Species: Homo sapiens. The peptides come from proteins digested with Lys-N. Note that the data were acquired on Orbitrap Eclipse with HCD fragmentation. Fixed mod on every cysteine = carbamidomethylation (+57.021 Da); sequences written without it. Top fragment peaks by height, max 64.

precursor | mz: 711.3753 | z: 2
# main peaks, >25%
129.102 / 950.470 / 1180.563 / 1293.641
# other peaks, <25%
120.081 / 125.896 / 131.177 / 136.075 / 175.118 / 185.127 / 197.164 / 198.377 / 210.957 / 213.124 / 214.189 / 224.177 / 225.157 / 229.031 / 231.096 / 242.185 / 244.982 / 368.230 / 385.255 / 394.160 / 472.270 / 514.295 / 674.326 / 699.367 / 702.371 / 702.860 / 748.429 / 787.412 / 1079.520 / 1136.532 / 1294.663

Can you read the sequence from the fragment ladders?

The precursor at m/z 711.3753 with charge 2+ has a neutral mass of 1420.736 Da.

y series (read from the C-terminus; start 19.018, water plus a proton):
y1 175.118: +156.100 = R
y3 385.255: +210.137 = a gap consistent with L/I + P
y4 514.295: +129.040 = E
y5 674.326: +160.031 = C(+57.02)
y6 787.412: +113.086 = L/I
y7 950.470: +163.058 = Y
y8 1079.520: +129.050 = E
y9 1180.563: +101.043 = T
y10 1293.641: +113.078 = L/I
What is left from the last y ion to MH+: 128.10 = K

Reading the b ions from the N-terminus, with a proton (1.007) as the start:
b2 242.185: +241.178 = a gap consistent with K + L/I
b4 472.270: +230.085 = a gap consistent with E + T
b6 748.429: +276.159 = a gap consistent with L/I + Y

What the steps support is KLTEYLCE<210.137>R; they leave the rest open. Leu and Ile weigh the same, so both are written L.

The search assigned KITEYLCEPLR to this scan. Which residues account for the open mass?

PL weighs 210.137, for the gap of 210.137.
Whole peptide: calculated 1420.738 Da, measured 1420.736.

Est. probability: 0.99
Fragment assignments: Y immonium (136.08), y1 (175.12), a2 (214.19), b2-18 (224.18), b2-17 (225.16), internal TE (231.10), b2 (242.19), y3-17 (368.23), y3 (385.26), internal TEY (394.16), b4 (472.27), y4 (514.30), y5 (674.33), parent-18^2 (702.37), parent-17^2 (702.86), b6 (748.43), y6 (787.41), y7 (950.47), y8 (1079.52), y9 (1180.56), y10 (1293.64)